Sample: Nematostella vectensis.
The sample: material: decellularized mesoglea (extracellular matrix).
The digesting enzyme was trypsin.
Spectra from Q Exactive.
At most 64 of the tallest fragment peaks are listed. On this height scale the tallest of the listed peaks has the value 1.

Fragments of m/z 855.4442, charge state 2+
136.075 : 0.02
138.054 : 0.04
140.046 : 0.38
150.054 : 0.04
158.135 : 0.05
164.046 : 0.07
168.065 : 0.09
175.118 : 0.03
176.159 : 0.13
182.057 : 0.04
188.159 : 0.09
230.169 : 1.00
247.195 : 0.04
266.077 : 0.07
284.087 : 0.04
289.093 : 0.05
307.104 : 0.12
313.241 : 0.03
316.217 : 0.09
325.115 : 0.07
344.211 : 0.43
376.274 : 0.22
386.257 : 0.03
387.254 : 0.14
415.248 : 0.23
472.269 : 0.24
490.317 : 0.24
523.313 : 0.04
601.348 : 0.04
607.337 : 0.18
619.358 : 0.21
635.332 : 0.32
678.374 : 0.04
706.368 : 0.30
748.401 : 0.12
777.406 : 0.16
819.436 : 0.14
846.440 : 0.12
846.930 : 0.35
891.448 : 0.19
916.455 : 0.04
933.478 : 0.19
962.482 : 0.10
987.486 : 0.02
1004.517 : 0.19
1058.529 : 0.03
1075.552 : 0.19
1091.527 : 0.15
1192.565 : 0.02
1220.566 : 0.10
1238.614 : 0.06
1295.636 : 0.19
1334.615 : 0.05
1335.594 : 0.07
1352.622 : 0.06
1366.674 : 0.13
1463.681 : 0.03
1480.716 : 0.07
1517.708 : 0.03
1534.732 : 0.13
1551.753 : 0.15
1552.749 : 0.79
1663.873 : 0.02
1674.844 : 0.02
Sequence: [TMT6plex]-NAGYAANAEENK[TMT6plex]
Assignment confidence: near certain, 99%
Chemical formula: C67[13C]8H118N18[15N]2O25 | Precursor error: -2.8 ppm | Cleavages seen: 11 of 11 | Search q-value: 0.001 | Observed mass: 1708.874 Da | Specificity: one end was not made by the enzyme
Marked peaks:
- y1, 376.27
- y2, 490.32
- y3, 619.36
- y4, 748.40
- y5, 819.44
- y6, 933.48
- y7, 1004.52
- y8, 1075.55
- y9, 1238.61
- y10, 1295.64
- y11, 1366.67
- b1, 344.21
- b2, 415.25
- b3, 472.27
- b4, 635.33
- b5, 706.37
- b6, 777.41
- b7, 891.45
- b8, 962.48
- b9, 1091.53
- b10, 1220.57
- b11, 1334.62
- y3-H2O, 601.35
- y6-NH3, 916.46
- y7-NH3, 987.49
- y8-NH3, 1058.53
- a1, 316.22
- a2, 387.25
- a4, 607.34
- a5, 678.37
- p-H2O++, 846.44
- p-NH3++, 846.93
- immonium Y, 136.08
- cleaved tag, 230.17